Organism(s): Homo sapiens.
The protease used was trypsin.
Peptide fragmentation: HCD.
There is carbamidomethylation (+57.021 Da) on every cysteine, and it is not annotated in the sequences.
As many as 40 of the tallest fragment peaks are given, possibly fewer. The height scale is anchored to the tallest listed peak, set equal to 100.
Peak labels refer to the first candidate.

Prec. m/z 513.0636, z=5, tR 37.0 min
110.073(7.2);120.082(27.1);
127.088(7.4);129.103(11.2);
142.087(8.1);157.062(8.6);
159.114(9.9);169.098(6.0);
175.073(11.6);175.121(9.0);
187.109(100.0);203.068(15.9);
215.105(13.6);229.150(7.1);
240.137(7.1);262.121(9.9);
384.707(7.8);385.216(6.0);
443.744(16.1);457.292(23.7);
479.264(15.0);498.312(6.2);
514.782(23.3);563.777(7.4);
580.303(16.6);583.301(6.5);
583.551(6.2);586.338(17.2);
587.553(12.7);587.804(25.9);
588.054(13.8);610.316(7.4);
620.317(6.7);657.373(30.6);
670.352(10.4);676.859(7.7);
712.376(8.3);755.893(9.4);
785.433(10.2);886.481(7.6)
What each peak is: {"175.12": "y1", "457.29": "y4", "229.15": "y4++", "586.34": "y5", "657.37": "y6", "785.43": "y7", "886.48": "y8", "443.74": "y8++", "479.26": "y9++", "514.78": "y10++", "580.30": "y11++", "610.32": "y17+++", "215.11": "b2", "384.71": "y7-NH3++", "187.11": "a2", "262.12": "internal FN", "120.08": "immonium F"}
Potential peptides:
- DVFNEKPSKEEVMAATQAEGPKR - very strong
Modifications: none
Elemental formula: C109H177N31O38S
Monoisotopic mass: 2560.2592 Da
Cleavages seen: 11 of 22
Source protein: Peptidylprolyl isomerase domain and WD repeat-containing protein 1 (PPWD1, Q96BP3)
Protein positions: 467-489
Precursor neutral mass: 2560.282 Da
Residues whose order the peaks leave open: D1-V2, F3-K6, P7-V12, G20-K22